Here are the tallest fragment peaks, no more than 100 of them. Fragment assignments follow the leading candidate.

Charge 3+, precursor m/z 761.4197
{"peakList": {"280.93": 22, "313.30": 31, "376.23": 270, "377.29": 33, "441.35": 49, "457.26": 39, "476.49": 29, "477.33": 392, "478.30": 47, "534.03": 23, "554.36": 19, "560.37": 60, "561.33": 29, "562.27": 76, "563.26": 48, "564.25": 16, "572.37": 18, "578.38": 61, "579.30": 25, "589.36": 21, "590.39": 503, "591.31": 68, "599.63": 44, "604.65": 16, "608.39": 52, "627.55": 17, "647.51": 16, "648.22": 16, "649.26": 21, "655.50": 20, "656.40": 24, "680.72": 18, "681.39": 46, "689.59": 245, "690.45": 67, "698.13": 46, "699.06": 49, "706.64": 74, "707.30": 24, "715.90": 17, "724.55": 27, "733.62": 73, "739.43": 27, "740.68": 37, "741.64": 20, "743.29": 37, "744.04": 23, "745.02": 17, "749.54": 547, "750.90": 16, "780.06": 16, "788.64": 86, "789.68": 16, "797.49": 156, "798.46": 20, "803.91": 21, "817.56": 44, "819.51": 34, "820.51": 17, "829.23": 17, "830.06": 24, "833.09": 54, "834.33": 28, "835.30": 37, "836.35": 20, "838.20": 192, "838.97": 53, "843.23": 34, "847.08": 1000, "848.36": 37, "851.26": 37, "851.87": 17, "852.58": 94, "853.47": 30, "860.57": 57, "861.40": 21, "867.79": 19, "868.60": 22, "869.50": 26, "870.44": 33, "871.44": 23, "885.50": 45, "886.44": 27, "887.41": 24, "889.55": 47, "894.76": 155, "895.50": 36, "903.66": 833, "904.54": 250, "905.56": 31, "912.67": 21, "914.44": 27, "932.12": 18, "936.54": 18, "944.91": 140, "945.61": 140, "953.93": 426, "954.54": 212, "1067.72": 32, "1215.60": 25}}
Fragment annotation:
376.23	y1
377.29	y1 isotope
477.33	y2
478.30	y2 isotope
590.39	y3
591.31	y3 isotope
608.39	b8++
689.59	y4 or b9++
788.64	b11-H2O++
797.49	b11++
817.56	y5
838.20	b12-H2O++
847.08	b12++
894.76	b13-H2O++ or b13-NH3++
903.66	b13++
904.54	y6
905.56	y6 isotope
914.44	b6
944.91	b14-H2O++
953.93	b14++
1067.72	y7
1215.60	b8
Peptide: K[+229.1629]EENLADWYSQVITK[+229.1629], probability 90%; else [+229.1629]-KEENLADWYSQVITK[+229.1629], probability 5%
Mods: a TMT 6/10/11-plex tag on K1 and a TMT 6/10/11-plex tag on K15
Formula: C98[13C]8H166N22[15N]2O31
Monoisotopic mass: 2281.2360 Da
Error: +0.6 ppm
Intensity explained: 60%
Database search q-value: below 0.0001
Source protein: Bifunctional glutamate/proline--tRNA ligase (EPRS1, P07814)
Position in protein: 1020-1034
Protein's organism: Homo sapiens
Observed mass: 2281.237 Da

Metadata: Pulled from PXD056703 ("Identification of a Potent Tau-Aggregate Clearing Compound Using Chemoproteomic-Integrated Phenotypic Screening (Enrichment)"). Sampled organism(s): Homo sapiens. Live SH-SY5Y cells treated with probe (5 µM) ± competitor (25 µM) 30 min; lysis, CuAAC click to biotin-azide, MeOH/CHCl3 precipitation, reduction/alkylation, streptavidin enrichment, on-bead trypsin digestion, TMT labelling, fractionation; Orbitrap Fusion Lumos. The sample: strain: SH-SY5Y; material: cell lysate; extract: streptavidin enrichment of probe-labelled proteins. Protein digestion was performed with trypsin. Peptides were fragmented with CID and the spectra were recorded on Orbitrap Fusion Lumos. Fragment tolerance: 0.5 m/z.